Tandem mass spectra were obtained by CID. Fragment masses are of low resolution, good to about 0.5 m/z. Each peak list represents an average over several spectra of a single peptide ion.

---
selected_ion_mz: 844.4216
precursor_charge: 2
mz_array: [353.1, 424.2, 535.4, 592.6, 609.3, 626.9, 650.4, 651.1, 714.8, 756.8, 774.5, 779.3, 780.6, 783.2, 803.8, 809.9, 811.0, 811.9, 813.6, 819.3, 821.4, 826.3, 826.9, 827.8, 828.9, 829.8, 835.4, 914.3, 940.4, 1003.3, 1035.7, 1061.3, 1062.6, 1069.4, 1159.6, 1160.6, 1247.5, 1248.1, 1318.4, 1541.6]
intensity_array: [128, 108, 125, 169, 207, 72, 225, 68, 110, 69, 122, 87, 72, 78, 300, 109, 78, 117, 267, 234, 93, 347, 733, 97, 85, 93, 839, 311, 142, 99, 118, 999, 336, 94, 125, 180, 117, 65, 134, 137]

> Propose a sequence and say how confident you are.
QLQASVFTYDQLM[+15.9949]K
Confidence: confident

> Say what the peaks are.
[(535.4, "y4"), (650.4, "y5"), (813.6, "y6"), (914.3, "y7"), (1061.3, "y8"), (1160.6, "y9"), (1247.5, "y10"), (1318.4, "y11"), (780.6, "y13(2+)"), (774.5, "b7"), (1541.6, "b13"), (714.8, "y12-18(2+)"), (353.1, "b3-17"), (424.2, "b4-17"), (609.3, "b6-18"), (835.4, "precursor-18(2+)")]

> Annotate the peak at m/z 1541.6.
For m/z 1541.6, the assignment is b13: the first 13 residues (QLQASVFTYDQLM), charge 1+.

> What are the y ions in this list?
y4, y5, y6, y7, y8, y9, y10, y11 and y13.